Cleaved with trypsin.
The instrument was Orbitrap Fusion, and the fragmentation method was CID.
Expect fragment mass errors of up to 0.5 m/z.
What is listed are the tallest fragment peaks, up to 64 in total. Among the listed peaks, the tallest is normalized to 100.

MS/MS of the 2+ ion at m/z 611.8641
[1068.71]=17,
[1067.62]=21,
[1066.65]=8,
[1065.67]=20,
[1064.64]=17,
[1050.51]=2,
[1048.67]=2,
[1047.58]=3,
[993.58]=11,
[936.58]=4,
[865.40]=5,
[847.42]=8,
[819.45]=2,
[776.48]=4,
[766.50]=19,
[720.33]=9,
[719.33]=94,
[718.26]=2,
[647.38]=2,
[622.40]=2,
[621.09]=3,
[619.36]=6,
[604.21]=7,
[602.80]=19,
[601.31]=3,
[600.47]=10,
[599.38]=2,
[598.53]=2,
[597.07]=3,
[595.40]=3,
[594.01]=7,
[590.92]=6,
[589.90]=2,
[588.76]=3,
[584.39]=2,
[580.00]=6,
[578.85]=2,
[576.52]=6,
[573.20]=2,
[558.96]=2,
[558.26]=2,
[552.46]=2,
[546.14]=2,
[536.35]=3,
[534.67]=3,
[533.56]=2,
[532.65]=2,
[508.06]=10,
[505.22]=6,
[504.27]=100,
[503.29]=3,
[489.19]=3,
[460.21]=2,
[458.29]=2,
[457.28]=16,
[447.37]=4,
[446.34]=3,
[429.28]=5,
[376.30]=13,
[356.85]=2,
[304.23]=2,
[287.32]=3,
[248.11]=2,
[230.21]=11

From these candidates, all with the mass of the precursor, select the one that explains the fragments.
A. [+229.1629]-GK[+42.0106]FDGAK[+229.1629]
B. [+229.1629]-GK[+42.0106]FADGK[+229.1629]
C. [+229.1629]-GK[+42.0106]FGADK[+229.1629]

The answer is A, [+229.1629]-GK[+42.0106]FDGAK[+229.1629].

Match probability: 99%
Assigned peaks: 376.30 [y1], 447.37 [y2], 504.27 [y3], 619.36 [y4], 766.50 [y5], 936.58 [y6], 457.28 [b2], 604.21 [b3], 719.33 [b4], 776.48 [b5], 847.42 [b6], 819.45 [a6], 602.80 [precursor-18(2+)], 458.29 [b2+i], 505.22 [y3+i], 720.33 [b4+i]